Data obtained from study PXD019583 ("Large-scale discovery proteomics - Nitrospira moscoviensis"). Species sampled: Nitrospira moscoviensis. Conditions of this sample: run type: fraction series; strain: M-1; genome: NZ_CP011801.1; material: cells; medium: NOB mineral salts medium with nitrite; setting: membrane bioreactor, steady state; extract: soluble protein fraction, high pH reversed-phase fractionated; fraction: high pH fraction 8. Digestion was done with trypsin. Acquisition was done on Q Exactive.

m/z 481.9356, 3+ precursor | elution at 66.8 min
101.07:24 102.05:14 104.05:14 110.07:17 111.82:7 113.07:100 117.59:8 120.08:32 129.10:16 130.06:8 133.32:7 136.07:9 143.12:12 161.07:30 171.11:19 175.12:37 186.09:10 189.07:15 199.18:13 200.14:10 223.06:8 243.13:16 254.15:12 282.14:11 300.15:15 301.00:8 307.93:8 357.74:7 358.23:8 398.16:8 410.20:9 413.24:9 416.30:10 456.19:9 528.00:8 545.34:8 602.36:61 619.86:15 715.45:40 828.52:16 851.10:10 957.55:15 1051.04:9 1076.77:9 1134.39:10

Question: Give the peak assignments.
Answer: {"y5": 602.36, "y6": 715.45, "y1": 175.12, "a2": 161.07, "imm. Q": 101.07, "y7": 828.52, "internal-GLE": 300.15, "b2": 189.07, "y11-NH3^2": 619.86, "y8": 957.55, "imm. E": 102.05, "imm. M": 104.05, "internal-GLE-H2O": 282.14, "y3-NH3^2": 200.14, "y3": 416.30, "y6^2": 358.23, "y4": 545.34}

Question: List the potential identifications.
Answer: GMQGLELLGEIKR
Estimated confidence: high

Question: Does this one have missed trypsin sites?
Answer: Missed cleavage count: 1; located after K12.

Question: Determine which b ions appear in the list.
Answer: b2.